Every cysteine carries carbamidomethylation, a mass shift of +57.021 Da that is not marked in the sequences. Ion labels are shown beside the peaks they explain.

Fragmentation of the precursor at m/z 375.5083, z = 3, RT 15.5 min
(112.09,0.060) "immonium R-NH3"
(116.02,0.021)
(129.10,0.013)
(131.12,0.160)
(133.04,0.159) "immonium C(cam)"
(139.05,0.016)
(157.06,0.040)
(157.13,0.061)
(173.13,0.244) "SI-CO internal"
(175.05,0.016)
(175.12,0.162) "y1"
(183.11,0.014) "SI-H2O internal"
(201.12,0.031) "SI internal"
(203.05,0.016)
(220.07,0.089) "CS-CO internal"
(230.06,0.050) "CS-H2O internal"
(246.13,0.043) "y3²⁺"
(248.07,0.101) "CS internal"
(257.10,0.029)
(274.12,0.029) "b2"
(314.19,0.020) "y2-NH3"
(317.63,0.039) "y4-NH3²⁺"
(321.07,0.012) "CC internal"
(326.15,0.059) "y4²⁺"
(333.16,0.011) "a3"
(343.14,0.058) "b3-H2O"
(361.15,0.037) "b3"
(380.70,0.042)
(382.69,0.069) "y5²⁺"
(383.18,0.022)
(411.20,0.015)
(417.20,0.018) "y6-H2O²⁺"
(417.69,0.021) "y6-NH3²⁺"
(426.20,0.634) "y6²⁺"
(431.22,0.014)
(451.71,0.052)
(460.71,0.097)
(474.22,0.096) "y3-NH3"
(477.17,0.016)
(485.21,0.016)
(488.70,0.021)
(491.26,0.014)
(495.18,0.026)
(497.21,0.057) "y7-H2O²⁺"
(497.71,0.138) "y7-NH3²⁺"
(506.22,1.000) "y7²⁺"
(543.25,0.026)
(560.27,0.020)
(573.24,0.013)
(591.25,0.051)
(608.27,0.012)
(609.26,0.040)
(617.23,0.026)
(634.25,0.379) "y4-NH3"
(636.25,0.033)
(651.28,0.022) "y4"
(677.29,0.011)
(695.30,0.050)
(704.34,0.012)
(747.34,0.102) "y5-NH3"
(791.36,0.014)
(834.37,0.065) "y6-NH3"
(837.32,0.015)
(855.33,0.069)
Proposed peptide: LCSICCRR - 99%
Calculated monoisotopic mass: 1123.5049 Da
Precursor mass error: -1.6 ppm
Matched intensity: 78%
Cleavages seen: 6 of 7

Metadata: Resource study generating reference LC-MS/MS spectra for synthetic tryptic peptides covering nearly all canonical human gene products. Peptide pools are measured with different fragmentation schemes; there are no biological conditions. Sample details: run type: standard. MS/MS fragmentation: HCD. No biological sample was used; the peptides were synthesised.